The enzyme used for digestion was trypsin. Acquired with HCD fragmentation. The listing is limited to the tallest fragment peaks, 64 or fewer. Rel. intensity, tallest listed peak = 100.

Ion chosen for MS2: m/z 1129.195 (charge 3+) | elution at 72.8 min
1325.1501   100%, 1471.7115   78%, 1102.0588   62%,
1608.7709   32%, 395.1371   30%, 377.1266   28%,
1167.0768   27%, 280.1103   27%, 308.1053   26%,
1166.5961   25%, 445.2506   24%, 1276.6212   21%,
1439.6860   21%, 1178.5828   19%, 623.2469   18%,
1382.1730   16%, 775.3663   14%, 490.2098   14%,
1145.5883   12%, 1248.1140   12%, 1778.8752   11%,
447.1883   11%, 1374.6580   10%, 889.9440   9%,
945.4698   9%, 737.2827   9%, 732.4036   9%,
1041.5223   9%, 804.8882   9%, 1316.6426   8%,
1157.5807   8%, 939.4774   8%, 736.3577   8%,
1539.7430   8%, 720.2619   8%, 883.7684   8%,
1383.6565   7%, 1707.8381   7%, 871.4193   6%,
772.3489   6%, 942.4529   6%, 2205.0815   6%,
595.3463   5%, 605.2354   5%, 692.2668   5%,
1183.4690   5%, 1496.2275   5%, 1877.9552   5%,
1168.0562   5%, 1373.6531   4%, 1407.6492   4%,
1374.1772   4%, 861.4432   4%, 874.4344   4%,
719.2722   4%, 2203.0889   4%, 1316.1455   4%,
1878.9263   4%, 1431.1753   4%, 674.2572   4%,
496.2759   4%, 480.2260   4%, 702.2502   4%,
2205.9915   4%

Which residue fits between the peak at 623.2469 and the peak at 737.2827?
Peak-to-peak difference 114.0358; matches asparagine (N), residue mass 114.0429.

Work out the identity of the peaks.
445.2506 y4, 775.3663 y8, 874.4344 y9 +V, 945.4698 y10 +A, 1145.5883 y12 +TV, 1374.6580 y15 +GGD, 1471.7115 y16 +P, 736.3577 y16(2+), 1608.7709 y17 +H, 804.8882 y17(2+), 1707.8381 y18 +V, 1778.8752 y19 +A, 889.9440 y19(2+), 1877.9552 y20 +V, 939.4774 y20(2+), 2203.0889 y23 +PEV, 1102.0588 y23(2+), 1248.1140 y25(2+) +YE, 1276.6212 y26(2+) +G, 1325.1501 y27(2+) +P, 1382.1730 y28(2+) +N, 1439.6860 y29(2+) +D, 1496.2275 y30(2+) +I, 1539.7430 y31(2+) +S, 308.1053 b2 +C(cam)F, 395.1371 b3 +S, 623.2469 b5 +ID, 737.2827 b6 +N, 1183.4690 b10, 1157.5807 y24-18(2+), 1316.1455 y27-18(2+), 1316.6426 y27-17(2+), 1373.6531 y28-17(2+), 1431.1753 y29-17(2+), 377.1266 b3-18, 490.2098 b4-18, 605.2354 b5-18, 719.2722 b6-18, 720.2619 b6-17, 280.1103 a2, 447.1883 int PGYE, 496.2759 int PEVVA, 595.3463 int PEVVAV

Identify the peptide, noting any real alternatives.
1) C(cam)FSIDNPGYEPEVVAVHPGGDTVAVGGTDGNVR	secure

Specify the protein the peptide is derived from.
WD repeat-containing protein 1 (Wdr1, O88342), residues 438 to 470.